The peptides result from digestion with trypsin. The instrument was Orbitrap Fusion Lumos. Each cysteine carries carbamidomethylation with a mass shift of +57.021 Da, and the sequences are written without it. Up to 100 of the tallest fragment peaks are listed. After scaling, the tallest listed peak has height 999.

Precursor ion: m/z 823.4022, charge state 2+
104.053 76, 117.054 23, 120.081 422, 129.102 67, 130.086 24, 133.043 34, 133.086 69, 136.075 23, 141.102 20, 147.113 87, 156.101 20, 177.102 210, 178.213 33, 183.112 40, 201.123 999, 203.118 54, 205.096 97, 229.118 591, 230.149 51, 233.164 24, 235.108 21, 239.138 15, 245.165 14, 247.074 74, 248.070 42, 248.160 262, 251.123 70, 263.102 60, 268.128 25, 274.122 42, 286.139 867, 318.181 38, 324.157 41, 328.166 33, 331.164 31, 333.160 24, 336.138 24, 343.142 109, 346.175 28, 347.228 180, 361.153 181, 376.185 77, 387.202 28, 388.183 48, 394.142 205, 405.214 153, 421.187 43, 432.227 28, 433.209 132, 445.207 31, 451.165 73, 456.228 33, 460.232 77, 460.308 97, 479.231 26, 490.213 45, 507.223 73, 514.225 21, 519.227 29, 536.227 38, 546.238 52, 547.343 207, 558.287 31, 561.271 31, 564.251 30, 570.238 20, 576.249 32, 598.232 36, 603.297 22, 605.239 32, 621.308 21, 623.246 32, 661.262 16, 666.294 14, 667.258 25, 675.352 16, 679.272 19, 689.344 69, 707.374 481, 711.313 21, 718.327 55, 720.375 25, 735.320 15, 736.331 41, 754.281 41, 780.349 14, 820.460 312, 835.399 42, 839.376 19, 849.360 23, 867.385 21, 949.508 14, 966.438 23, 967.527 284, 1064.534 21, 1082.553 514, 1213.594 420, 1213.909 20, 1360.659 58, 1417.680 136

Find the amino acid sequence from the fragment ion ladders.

Precursor record: m/z 823.4022 | charge 2+ | neutral mass 1644.790 Da.

y ladder, read from the C-terminal end, beginning with water plus a proton (19.018):
y1 147.113: +128.095 = K
y2 248.160: +101.047 = T
y3 347.228: +99.068 = V
y4 460.308: +113.080 = L/I
y5 547.343: +87.035 = S
y6 707.374: +160.031 = C(+57.02)
y7 820.460: +113.086 = L/I
y8 967.527: +147.067 = F
y9 1082.553: +115.026 = D
y10 1213.594: +131.041 = M
y11 1360.659: +147.065 = F
y12 1417.680: +57.021 = G
The gap from the last y ion to the whole peptide (MH+) is 228.12, which corresponds to possibly D + L/I, or E + V (order not shown)

b ladder (N-terminus first), start = proton (1.007):
b2 229.118: +228.111 = possibly D + L/I, or E + V, or M + P (order not shown)
b3 286.139: +57.021 = G
b4 433.209: +147.070 = F
b5 564.251: +131.042 = M
b6 679.272: +115.021 = D

These singly charged ions give only part of the sequence: [228.111 Da]GFMDFLCSLVTK. I and L are not distinguished.

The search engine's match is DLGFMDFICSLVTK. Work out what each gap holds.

The gap of 228.111 is DL, calculated 228.111.
Peptide mass: 1644.789 Da (calculated).

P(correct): 0.99
Ion assignments: M immonium = 104.053, F immonium = 120.081, y1-H2O = 129.102, y1-NH3 = 130.086, C(cam) immonium = 133.043, y1 = 147.113, internal GF-CO = 177.102, a2 = 201.123, internal GF = 205.096, b2 = 229.118, y2-H2O = 230.149, internal DF-CO = 235.108, internal MD = 247.074, internal CS = 248.070, y2 = 248.160, internal DF = 263.102, b3-H2O = 268.128, internal IC = 274.122, b3 = 286.139, internal LGF = 318.181, internal GFM = 336.138, internal ICS-H2O = 343.142, y3 = 347.228, internal ICS = 361.153, internal DFI = 376.185, internal FMD = 394.142, a4 = 405.214, internal FIC = 421.187, b4 = 433.209, internal GFMD = 451.165, y4 = 460.308, internal MDFI = 507.223, b5-H2O = 546.238, y5 = 547.343, b5 = 564.251, b6-H2O = 661.262, b6 = 679.272, y6 = 707.374, y7 = 820.460, y8-H2O = 949.508, y8 = 967.527, y9-H2O = 1064.534, y9 = 1082.553, y10 = 1213.594, y11 = 1360.659, y12 = 1417.680